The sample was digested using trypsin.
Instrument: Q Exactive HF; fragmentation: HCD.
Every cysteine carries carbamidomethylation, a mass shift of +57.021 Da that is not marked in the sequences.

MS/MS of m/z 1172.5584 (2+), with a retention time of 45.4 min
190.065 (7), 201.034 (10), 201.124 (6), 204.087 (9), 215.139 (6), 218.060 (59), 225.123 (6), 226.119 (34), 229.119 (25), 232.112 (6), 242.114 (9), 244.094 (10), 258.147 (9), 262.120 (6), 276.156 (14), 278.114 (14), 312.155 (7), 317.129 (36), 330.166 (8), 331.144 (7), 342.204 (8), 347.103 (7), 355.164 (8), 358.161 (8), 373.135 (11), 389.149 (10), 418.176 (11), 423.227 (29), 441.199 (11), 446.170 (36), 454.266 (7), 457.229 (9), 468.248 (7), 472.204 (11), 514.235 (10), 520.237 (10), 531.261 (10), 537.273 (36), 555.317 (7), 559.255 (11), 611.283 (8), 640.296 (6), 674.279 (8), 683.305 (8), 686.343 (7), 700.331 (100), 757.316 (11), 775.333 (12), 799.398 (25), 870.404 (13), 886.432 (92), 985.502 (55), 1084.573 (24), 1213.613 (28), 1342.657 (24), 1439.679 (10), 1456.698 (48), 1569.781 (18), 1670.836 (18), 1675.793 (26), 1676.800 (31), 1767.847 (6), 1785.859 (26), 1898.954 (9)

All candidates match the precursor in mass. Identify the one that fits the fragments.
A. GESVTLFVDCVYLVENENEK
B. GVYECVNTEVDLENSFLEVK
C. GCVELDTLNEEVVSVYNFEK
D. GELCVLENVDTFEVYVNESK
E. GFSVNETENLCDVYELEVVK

C, which is GCVELDTLNEEVVSVYNFEK.

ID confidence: 0.99
Peak annotations:
m/z 700.331: y5
m/z 886.432: y7
m/z 218.060: b2
m/z 985.502: y8
m/z 1456.698: y12
m/z 446.170: b4
m/z 317.129: b3
m/z 537.273: y4
m/z 423.227: y3
m/z 1213.613: y10
m/z 1785.859: y15
m/z 229.119: internal VE
m/z 799.398: y6
m/z 1342.657: y11
m/z 1084.573: y9
m/z 1670.836: y14
m/z 1569.781: y13
m/z 276.156: y2
m/z 278.114: internal YN
m/z 870.404: b8-H2O
m/z 775.333: b7
m/z 373.135: internal NEE
m/z 559.255: b5
m/z 418.176: a4
m/z 472.204: internal NEEV
m/z 757.316: b7-H2O
m/z 531.261: a5
m/z 1439.679: y12-NH3
m/z 520.237: y4-NH3
m/z 389.149: internal CVE
m/z 244.094: internal NE
m/z 1898.954: y16
m/z 258.147: y2-H2O
m/z 457.229: internal VELD
m/z 683.305: y5-NH3
m/z 330.166: internal LDT
m/z 342.204: internal VEL
m/z 358.161: internal ELD
m/z 674.279: b6
m/z 312.155: internal LDT-H2O
m/z 190.065: a2
m/z 1767.847: y15-H2O
m/z 201.124: internal VE-CO
m/z 262.120: internal NF
m/z 215.139: internal TL